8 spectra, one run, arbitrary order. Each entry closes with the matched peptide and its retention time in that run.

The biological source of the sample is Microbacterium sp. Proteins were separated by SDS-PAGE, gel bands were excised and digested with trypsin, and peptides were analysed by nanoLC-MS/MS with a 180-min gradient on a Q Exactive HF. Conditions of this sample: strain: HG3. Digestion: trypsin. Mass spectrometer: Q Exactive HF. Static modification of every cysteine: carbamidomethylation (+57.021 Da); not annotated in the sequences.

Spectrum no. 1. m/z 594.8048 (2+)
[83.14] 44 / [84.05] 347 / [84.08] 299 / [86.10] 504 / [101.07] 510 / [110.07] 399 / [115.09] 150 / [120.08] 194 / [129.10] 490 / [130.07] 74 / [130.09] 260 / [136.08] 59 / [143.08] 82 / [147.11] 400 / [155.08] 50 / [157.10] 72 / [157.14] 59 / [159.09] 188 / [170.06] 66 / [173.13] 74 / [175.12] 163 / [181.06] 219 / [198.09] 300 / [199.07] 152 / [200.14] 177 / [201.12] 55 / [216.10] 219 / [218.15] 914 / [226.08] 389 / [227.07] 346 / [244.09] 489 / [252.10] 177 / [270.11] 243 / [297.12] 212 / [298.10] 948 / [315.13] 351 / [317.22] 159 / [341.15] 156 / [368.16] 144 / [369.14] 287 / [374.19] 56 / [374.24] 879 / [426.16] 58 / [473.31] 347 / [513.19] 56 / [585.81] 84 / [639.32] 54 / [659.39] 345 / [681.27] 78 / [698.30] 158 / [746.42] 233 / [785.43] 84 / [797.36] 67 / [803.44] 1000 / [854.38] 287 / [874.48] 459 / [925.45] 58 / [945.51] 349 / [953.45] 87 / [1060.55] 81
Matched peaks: y8 803.44; b3-NH3 298.10; y2 218.15; y4 374.24; a1 101.07; y1-H2O 129.10; b2 244.09; y9 874.48; y1 147.11; b2-H2O 226.08; b3 315.13; y10 945.51; y5 473.31; Imm-Q-NH3 84.05; b2-NH3 227.07; y6 659.39; Imm-K-NH3 84.08; b4-NH3 369.14; b9-H2O 854.38; y1-NH3 130.09; y7 746.42; a2 216.10; b3-H2O 297.12; Imm-W 159.09; y2-H2O 200.14; y3 317.22; b7-H2O 698.30; int AA-CO 115.09; b4-H2O 368.16; b10-H2O 953.45; y8-H2O 785.43; int AA 143.08; y11 1060.55; int VG 157.10; b8-H2O 797.36; b5-NH3 426.16; b6-NH3 513.19; y2-NH3 201.12
Peptide call: QDAAGSWVGVAK
Confidence: firm
RT: 36.8 min

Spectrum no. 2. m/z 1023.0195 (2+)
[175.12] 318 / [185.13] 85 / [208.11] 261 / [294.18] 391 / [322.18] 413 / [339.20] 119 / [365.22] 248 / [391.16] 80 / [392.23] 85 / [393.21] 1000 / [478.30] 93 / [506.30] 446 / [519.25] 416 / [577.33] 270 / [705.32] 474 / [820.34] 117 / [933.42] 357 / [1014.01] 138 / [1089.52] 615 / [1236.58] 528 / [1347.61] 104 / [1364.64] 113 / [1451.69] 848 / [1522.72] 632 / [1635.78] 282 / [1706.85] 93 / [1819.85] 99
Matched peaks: b4-NH3 393.21; y14 1451.69; y15 1522.72; y11 1089.52; y12 1236.58; y7 705.32; b5-NH3 506.30; y5 519.25; b3-NH3 322.18; y9 933.42; y1 175.12; y16 1635.78; b6-NH3 577.33; b2-H2O 208.11; precursor-H2O(2+) 1014.01; b3 339.20; y8 820.34; y13 1364.64; y13-NH3 1347.61; y17 1706.85; int LA 185.13; b4-H2O 392.23
Peptide call: QPLALASQFGVIDADAESGR
Confidence: firm
RT: 84.3 min

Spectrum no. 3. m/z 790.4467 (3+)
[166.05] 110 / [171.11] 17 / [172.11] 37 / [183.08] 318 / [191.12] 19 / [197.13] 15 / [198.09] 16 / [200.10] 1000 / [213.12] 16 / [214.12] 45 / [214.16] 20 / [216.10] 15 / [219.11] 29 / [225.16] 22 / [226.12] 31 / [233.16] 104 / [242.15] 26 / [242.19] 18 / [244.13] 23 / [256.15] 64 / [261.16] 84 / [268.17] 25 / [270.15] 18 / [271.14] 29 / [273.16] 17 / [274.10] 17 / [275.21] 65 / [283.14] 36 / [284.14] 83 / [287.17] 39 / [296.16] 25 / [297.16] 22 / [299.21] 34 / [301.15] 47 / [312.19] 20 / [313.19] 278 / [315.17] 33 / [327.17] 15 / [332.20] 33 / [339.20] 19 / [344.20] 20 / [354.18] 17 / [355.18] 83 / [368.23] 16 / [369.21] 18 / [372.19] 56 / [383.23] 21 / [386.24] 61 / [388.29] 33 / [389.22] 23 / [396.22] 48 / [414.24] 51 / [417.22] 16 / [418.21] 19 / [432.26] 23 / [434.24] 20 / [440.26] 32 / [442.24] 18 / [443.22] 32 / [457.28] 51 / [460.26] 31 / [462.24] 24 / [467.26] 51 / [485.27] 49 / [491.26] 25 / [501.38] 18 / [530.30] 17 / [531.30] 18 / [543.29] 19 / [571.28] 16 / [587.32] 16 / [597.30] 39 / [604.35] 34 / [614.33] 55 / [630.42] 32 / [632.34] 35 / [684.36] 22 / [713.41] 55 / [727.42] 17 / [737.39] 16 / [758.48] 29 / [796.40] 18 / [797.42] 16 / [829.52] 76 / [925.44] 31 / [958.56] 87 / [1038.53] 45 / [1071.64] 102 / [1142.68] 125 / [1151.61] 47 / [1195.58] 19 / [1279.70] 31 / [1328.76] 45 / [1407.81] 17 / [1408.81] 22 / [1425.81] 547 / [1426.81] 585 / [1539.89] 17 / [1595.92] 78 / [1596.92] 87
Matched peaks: b2 200.10; y12+i 1426.81; y12 1425.81; b2-NH3 183.08; b3 313.19; y10 1142.68; int LF-CO 233.16; y9 1071.64; y8 958.56; y14+i 1596.92; int LF 261.16; int PWA 355.18; int PW 284.14; y14 1595.92; y7 829.52; y2 275.21; int PW-CO 256.15; y12(2+) 713.41; int SGVG 301.15; int GVG 214.12; y11 1328.76; int PWALE 597.30; a2 172.11; y3 388.29; int LFA 332.20; int ASGV 315.17; y5 630.42; b4 460.26; int SGV-H2O 226.12; y6 758.48; int FA 219.11; int QL 242.15; b3-NH3 296.16; int GLP 268.17; a4 432.26; int QLF 389.22; int SGV 244.13; y12-H2O+i 1408.81; int QL-CO 214.16; int FA-CO 191.12; b5 531.30; int LK 242.19; y4 501.38; int GL 171.11; y12-H2O 1407.81; int ASG-H2O 198.09; int ASG 216.10
Peptide call: AQLFASGVGLPWALEAQELLKK
Confidence: firm
RT: 107.3 min

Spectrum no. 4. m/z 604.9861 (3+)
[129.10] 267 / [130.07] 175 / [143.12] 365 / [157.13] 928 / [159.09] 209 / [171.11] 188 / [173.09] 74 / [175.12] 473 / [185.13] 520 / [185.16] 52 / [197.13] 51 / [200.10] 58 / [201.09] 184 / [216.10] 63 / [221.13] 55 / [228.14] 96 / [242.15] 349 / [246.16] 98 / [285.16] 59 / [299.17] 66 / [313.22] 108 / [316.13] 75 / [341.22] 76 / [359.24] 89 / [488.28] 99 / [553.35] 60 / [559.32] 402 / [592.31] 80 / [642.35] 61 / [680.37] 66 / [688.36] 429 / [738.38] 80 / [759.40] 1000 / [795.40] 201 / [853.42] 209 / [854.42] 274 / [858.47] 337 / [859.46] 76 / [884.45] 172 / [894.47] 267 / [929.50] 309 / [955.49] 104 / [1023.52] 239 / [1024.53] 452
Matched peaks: y7 759.40; a2 157.13; b2 185.13; y1 175.12; y6 688.36; y5 559.32; int VA-CO 143.12; b3 242.15; y8 858.47; y9 929.50; int VA 171.11; int AE 201.09; b10 884.45; a4 313.22; b11 955.49; y4 488.28; y2 246.16; int AGV 228.14; y3 359.24; b9-H2O 738.38; b4 341.22; int TA 173.09; int QAV 299.17; int GVAG 285.16; int AQ 200.10
Peptide call: IAGVAGDTAQAVAEAELAR
Confidence: firm
RT: 70.5 min

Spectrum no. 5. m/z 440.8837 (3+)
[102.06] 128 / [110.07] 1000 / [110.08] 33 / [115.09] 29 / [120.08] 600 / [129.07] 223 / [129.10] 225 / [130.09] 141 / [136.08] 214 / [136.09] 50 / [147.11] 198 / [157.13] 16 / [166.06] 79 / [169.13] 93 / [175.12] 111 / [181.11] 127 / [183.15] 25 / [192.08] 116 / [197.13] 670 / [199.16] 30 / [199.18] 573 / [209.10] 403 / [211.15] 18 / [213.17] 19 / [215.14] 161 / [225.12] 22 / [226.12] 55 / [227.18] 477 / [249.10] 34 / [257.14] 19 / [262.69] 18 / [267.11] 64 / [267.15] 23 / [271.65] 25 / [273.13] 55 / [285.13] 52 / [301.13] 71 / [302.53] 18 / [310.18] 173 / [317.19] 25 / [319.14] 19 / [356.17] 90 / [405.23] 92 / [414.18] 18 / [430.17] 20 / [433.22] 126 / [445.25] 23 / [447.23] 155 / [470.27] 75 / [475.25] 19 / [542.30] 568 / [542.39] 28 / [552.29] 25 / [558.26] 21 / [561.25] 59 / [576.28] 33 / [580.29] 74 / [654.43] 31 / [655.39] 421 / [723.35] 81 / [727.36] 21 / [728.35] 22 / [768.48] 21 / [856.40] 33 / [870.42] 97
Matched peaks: Imm-H 110.07; Imm-F 120.08; y1-H2O 129.10; Imm-Y 136.08; y1 147.11; y2 310.18; a2 215.14; y3 447.23; y1-NH3 130.09; a1 102.06; b4-H2O 433.22; y6 870.42; int AHF 356.17; y5 723.35; b5-H2O 580.29; int HFFE 561.25; b4(2+) 226.12; b7-H2O 856.40; y4 576.28; b2-H2O 225.12; b6-H2O 727.36; int EHY 430.17
Peptide call: EIAHFFEHYK
Confidence: firm
RT: 31.6 min

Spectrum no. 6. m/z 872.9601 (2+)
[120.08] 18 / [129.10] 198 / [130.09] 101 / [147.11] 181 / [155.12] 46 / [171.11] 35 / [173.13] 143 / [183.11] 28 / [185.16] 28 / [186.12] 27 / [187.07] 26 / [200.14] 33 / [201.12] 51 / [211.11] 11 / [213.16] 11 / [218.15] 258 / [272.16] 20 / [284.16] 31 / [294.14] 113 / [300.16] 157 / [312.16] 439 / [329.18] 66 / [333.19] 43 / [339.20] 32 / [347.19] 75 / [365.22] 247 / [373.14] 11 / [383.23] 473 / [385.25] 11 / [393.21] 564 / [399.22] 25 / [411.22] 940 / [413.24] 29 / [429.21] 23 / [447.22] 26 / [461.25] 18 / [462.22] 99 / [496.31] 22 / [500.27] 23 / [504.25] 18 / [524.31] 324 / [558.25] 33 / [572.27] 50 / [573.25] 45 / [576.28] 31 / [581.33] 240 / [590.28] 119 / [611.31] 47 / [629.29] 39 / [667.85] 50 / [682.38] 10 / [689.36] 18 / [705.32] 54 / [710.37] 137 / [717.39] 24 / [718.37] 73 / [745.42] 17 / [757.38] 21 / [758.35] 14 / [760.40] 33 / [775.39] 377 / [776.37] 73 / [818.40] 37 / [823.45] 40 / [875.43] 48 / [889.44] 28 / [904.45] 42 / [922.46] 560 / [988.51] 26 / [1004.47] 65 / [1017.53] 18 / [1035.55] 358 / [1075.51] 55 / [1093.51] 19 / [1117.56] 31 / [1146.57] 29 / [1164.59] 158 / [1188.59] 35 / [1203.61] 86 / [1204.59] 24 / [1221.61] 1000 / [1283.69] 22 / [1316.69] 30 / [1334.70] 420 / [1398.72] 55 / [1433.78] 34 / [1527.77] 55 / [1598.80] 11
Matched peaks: y11 1221.61; b4 411.22; b4-H2O 393.21; y8 922.46; a4 383.23; b3 312.16; y12 1334.70; y7 775.39; y9 1035.55; b5 524.31; y2 218.15; b6 581.33; y1-H2O 129.10; y1 147.11; y10 1164.59; int LGE 300.16; b7 710.37; y5 590.28; b3-H2O 294.14; y1-NH3 130.09; y4 462.22; y11-H2O 1203.61; y3 347.19; y6 718.37; y3-H2O 329.18; b13 1398.72; b14 1527.77; y2-NH3 201.12; y12(2+) 667.85; y5-H2O 572.27; y11(2+) 611.31; y5-NH3 573.25; int FGK 333.19; y8-H2O 904.45; b8 823.45; int LG 171.11; y2-H2O 200.14; a3 284.16; y12-H2O 1316.69; y10-H2O 1146.57; int LGEI 413.24; a2 183.11; int VL-CO 185.16; int GK 186.12; int GE 187.07; int GEIF 447.22; int VLGE 399.22; y13(2+) 717.39; y11-NH3 1204.59; int GKQD 429.21; b12 1283.69; a5 496.31; y7-H2O 757.38; Imm-F 120.08; y9-H2O 1017.53; int FGKQ 461.25; b2 211.11; int VL 213.16; int QDE 373.14; b15 1598.80; a7 682.38
Peptide call: (pyro)-QVTVLGEIFGKQDEAK
Confidence: firm
RT: 98.2 min

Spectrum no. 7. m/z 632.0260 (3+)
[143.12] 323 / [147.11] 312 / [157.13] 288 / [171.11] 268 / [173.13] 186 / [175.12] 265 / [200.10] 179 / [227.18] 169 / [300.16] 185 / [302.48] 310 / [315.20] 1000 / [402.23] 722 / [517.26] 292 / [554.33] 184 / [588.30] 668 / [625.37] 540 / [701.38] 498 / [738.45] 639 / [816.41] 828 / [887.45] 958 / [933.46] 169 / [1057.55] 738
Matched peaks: y3 315.20; y9 887.45; y8 816.41; y11 1057.55; y4 402.23; y6 588.30; b7 738.45; b6 625.37; y7 701.38; int GL-CO 143.12; y1 147.11; y5 517.26; int GL 171.11; int LAD 300.16; b5 554.33; b2 200.10; int LL 227.18
Peptide call: AQQLLALVGLADLADSPAK
Confidence: firm
RT: 110.2 min

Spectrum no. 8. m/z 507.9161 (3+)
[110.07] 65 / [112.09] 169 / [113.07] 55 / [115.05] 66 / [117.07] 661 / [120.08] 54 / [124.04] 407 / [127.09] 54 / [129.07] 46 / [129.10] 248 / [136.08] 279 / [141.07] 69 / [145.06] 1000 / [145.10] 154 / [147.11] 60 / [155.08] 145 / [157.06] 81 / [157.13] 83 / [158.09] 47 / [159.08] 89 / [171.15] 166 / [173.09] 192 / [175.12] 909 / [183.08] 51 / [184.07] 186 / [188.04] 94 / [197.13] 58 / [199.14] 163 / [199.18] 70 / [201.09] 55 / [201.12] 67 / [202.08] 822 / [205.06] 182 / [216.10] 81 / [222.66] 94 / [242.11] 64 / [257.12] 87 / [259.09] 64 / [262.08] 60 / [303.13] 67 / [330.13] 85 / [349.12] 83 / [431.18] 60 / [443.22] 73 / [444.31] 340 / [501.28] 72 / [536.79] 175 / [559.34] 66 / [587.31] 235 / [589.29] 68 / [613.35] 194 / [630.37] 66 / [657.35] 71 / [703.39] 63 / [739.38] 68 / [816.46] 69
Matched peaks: b2 145.06; y1 175.12; b3 202.08; a2 117.07; y3 444.31; y10(2+) 587.31; y5-NH3 613.35; int TA 173.09; b3-H2O 184.07; int GM(ox) 205.06; y9(2+) 536.79; Imm-R-NH3 112.09; int TA-CO 145.10; int TA-H2O 155.08; y3(2+) 222.66; int AEE 330.13; b4 349.12; int AEEI 443.22; y8(2+) 501.28; int GG 115.05; y5 630.37; y4 559.34; int EE 259.09; int TAEE 431.18; int GGM(ox) 262.08; int AE 201.09; int AE-H2O 183.08; y1-NH3 158.09
Peptide call: SGGM(ox)TAEEIADLRR
Confidence: firm
RT: 26.2 min